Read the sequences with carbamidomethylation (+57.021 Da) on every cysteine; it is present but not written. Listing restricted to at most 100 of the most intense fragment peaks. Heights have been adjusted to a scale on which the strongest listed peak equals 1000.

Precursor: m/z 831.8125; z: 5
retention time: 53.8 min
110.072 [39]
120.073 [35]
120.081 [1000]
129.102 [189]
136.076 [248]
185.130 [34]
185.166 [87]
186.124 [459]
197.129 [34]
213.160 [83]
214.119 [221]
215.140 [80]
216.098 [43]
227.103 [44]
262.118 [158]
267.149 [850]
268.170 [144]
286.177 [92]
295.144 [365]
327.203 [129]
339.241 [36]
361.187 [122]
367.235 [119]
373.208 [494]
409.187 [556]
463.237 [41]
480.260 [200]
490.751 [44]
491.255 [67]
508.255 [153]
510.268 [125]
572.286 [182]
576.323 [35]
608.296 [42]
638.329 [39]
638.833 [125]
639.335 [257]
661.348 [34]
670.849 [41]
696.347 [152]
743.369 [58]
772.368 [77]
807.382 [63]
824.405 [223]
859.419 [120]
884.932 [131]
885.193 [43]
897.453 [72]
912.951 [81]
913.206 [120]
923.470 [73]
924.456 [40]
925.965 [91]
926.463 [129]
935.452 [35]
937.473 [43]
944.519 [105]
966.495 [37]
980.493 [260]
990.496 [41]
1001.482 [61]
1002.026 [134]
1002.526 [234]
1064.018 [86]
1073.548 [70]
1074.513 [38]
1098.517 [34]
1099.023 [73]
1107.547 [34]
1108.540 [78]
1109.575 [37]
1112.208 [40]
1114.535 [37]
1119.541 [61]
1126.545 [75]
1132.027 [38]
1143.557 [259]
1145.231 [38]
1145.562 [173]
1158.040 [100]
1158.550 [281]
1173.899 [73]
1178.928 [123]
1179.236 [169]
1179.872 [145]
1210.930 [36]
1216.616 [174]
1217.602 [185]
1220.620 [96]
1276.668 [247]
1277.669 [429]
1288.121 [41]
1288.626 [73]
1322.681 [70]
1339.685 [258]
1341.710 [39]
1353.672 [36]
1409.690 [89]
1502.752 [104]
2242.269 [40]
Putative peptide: FFNVLTTNTDGKIEFISTM(ox)EGYKYPVYGVQWHPEK 99%
Modifications: oxidation on M19
Chemical formula: C194H280N44O56S
Monoisotopic mass: 4154.0136 Da
Precursor mass error: +3.0 ppm
Backbone bonds with an ion: 22 of 34
Taxon: Homo sapiens
Ion assignments:
373.208,y3
510.268,y4
696.347,y5
824.405,y6
923.470,y7
980.493,y8
490.751,y8(2+)
1143.557,y9
572.286,y9(2+)
1339.685,y11
1502.752,y12
897.453,y14(2+)
925.965,y15(2+)
990.496,y16(2+)
1064.018,y17(2+)
1114.535,y18(2+)
1158.040,y19(2+)
772.368,y19(3+)
1288.121,y21(2+)
1001.482,y25(3+)
1145.231,y29(3+)
1216.616,y31(3+)
295.144,b2
409.187,b3
508.255,b4
937.473,b8
129.102,y1-H2O
807.382,y6-NH3
1126.545,y9-NH3
661.348,y11-H2O(2+)
743.369,y12-NH3(2+)
267.149,a2
480.260,a4
185.166,internal-VL-CO
186.124,internal-GK
197.129,internal-PV
213.160,internal-VL
214.119,internal-NV
215.140,internal-LT
216.098,internal-TN
227.103,internal-PE
262.118,internal-FN
327.203,internal-NVL
361.187,internal-FNV
110.072,Imm-H
120.081,Imm-F
136.076,Imm-Y
926.463,y15(2+) M+1
1288.626,y21(2+) M+1

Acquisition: The sample was obtained from Homo sapiens. Proteins were cut into peptides with trypsin. Fragmentation used: HCD.